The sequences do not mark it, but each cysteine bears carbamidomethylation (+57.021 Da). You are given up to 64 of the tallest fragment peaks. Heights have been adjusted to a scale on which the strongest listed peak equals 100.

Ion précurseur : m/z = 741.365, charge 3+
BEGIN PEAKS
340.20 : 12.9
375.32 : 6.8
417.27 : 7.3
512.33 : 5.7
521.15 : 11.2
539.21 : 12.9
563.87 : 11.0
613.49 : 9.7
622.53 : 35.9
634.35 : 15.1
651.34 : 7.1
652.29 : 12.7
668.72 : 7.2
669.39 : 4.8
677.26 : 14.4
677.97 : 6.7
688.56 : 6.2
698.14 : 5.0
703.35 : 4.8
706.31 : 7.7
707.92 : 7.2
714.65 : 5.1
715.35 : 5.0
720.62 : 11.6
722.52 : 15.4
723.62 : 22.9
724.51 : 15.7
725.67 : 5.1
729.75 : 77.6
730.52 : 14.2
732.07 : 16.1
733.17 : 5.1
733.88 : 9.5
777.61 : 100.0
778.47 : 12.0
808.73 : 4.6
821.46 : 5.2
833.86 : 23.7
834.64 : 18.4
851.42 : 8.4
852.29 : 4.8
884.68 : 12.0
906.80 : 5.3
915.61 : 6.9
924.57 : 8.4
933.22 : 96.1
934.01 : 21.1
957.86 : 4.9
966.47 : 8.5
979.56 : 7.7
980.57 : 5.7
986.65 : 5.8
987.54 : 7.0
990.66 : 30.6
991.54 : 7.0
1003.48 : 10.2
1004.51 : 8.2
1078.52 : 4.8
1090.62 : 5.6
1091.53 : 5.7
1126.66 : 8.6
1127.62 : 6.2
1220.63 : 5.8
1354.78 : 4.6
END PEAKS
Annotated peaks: {"375.32": "y3 +SLR", "512.33": "y4 +H", "722.52": "y6 +PL", "851.42": "y7 +E", "966.47": "y8 +D", "1126.66": "y9 +C", "563.87": "y9++", "613.49": "y10++ +V", "733.88": "y12++ +LQ", "777.61": "y13++ +S", "833.86": "y14++ +L", "884.68": "y15++ +T", "933.22": "y16++ +P", "622.53": "y16+++", "990.66": "y17++ +D", "669.39": "b6", "924.57": "b16++", "340.20": "b3-H2O", "539.21": "b5-NH3", "651.34": "b6-H2O", "652.29": "b6-NH3", "979.56": "b9-H2O", "1078.52": "b10-H2O", "677.26": "y11++ or b12-H2O++", "852.29": "y7 isotope", "980.57": "b9-H2O isotope", "1127.62": "y9 isotope"}
Top hit: QNDPTLSLQVCDEPLHSLR
Confidence: 99%
Lower-ranked matches: none in contention
Molecular formula: C93H152N28O33S
Share of listed intensity explained: 55%
Bonds covered: 13 of 18
Observed mass: 2221.073 Da

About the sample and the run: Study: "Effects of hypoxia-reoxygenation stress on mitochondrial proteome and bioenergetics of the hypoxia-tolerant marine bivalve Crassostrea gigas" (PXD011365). The sample analysed here came from Magallana gigas. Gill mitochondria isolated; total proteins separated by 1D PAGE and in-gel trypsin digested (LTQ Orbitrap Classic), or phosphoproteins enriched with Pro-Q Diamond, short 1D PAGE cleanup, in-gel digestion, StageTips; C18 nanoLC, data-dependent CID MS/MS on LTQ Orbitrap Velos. Conditions of this sample: material: gill mitochondria; extract: phosphoprotein-enriched mitochondrial proteins. The sample was digested using trypsin. Fragmentation method: CID. Fragment masses are of low resolution, good to about 0.5 m/z.